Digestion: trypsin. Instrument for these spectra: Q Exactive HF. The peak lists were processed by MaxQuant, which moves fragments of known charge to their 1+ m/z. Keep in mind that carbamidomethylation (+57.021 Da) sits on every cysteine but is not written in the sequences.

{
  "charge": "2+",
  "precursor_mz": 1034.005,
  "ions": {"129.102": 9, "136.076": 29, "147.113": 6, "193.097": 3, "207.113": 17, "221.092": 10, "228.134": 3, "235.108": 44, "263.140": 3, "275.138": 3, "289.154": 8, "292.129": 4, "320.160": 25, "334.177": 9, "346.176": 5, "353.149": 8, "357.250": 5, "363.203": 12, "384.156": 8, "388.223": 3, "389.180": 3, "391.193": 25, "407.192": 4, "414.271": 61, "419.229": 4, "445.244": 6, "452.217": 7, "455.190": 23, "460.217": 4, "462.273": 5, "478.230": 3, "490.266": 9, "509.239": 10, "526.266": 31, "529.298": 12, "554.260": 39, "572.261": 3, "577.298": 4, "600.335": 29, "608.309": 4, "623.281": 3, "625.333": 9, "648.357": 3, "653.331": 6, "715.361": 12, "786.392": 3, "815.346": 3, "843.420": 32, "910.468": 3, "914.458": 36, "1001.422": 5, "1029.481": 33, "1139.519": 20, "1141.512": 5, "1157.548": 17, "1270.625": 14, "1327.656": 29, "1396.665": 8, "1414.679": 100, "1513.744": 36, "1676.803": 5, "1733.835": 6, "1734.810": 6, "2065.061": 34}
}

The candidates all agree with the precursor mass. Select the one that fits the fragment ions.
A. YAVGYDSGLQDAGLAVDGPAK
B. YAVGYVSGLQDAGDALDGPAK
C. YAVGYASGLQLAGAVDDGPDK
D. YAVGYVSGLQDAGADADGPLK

Select D (YAVGYVSGLQDAGADADGPLK). Match counts for b and y ions: 8 for A, 20 for B, 8 for C and 23 for D.

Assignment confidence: 99%
Assignments:
| m/z | ion |
|---|---|
| 129.102 | y1-H2O |
| 136.076 | imm(Y) |
| 147.113 | y1 |
| 193.097 | int(GY-CO) |
| 207.113 | a2 |
| 221.092 | int(GY) |
| 228.134 | int(AVG) |
| 235.108 | b2 |
| 263.140 | int(YV) |
| 320.160 | int(VGY) |
| 334.177 | b3 |
| 357.250 | y3 |
| 363.203 | a4 |
| 391.193 | b4 |
| 407.192 | int(GYVS) |
| 414.271 | y4 |
| 419.229 | int(VGYV) |
| 526.266 | a5 |
| 529.298 | y5 |
| 554.260 | b5 |
| 600.335 | y6 |
| 625.333 | a6 |
| 653.331 | b6 |
| 715.361 | y7 |
| 786.392 | y8 |
| 843.420 | y9 |
| 910.468 | b9 |
| 914.458 | y10 |
| 1029.481 | y11 |
| 1157.548 | y12 |
| 1270.625 | y13 |
| 1327.656 | y14 |
| 1396.665 | y15-H2O |
| 1414.679 | y15 |
| 1513.744 | y16 |
| 1676.803 | y17 |
| 1733.835 | y18 |